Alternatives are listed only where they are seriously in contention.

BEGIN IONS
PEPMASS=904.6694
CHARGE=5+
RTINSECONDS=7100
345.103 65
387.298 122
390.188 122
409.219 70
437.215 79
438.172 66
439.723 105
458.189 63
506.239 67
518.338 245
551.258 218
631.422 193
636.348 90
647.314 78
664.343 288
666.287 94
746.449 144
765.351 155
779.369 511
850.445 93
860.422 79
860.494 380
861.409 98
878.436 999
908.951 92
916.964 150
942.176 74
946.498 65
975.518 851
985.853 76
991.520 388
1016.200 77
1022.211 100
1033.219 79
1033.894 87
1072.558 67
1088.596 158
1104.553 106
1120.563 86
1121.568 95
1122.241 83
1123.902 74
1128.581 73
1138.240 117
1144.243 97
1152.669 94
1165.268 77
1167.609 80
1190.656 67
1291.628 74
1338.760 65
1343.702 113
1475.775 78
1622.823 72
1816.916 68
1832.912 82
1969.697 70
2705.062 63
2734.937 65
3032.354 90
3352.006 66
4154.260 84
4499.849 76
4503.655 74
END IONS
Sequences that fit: unknown
Precursor neutral mass: 4518.311 Da

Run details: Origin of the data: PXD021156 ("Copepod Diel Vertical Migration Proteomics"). Organism(s): Pleuromamma xiphias. The study examines how daily physiological rhythms and diel vertical migration affect the metabolism of the subtropical copepod Pleuromamma xiphias. Individual copepods were collected in plankton tows at different times of day, representing different phases of migration, and were analysed by label-free proteomics with repeat injections. Conditions of this sample: material: whole body (single copepod); setting: open ocean, subtropical Atlantic, plankton tow. The protease used was trypsin. The instrument in this experiment was Q Exactive; ions were fragmented by HCD.